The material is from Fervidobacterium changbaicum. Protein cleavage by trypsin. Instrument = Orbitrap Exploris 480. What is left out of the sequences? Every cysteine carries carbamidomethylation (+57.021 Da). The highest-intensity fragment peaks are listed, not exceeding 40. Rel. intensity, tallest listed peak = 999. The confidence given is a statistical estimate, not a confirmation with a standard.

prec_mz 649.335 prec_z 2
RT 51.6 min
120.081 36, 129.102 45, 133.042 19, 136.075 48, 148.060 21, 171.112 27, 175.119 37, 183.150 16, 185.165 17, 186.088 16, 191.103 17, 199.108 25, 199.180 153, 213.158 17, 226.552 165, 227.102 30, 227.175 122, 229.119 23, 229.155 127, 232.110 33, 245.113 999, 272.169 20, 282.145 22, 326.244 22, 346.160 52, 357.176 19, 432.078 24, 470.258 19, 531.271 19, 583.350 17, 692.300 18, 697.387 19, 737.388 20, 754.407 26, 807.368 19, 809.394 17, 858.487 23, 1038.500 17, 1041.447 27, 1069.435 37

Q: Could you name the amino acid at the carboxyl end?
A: Glutamate, E.

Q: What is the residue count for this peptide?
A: The peptide is 13 residues long.

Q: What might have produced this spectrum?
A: IIVEGANGPTTPE
Probability: 99%
Other possibilities: none in contention

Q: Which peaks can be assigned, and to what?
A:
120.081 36 ?, 129.102 45 ?, 133.042 19 ?, 136.075 48 ?, 148.060 21 y1, 171.112 27 internal-PT-CO, 175.119 37 ?, 183.150 16 ?, 185.165 17 internal-IV-CO, 186.088 16 internal-AN, 191.103 17 ?, 199.108 25 internal-PT, 199.180 153 a2, 213.158 17 internal-IV, 226.552 165 ?, 227.102 30 y2-H2O, 227.175 122 b2, 229.119 23 internal-VE, 229.155 127 ?, 232.110 33 ?, 245.113 999 y2, 272.169 20 ?, 282.145 22 ?, 326.244 22 b3, 346.160 52 y3, 357.176 19 internal-VEGA, 432.078 24 ?, 470.258 19 ?, 531.271 19 ?, 583.350 17 b6, 692.300 18 ?, 697.387 19 b7, 737.388 20 b8-NH3, 754.407 26 b8, 807.368 19 ?, 809.394 17 ?, 858.487 23 ?, 1038.500 17 ?, 1041.447 27 ?, 1069.435 37 ?

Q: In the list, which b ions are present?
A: b2, b3, b6, b7 and b8.

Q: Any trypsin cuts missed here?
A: Missed cleavages: none.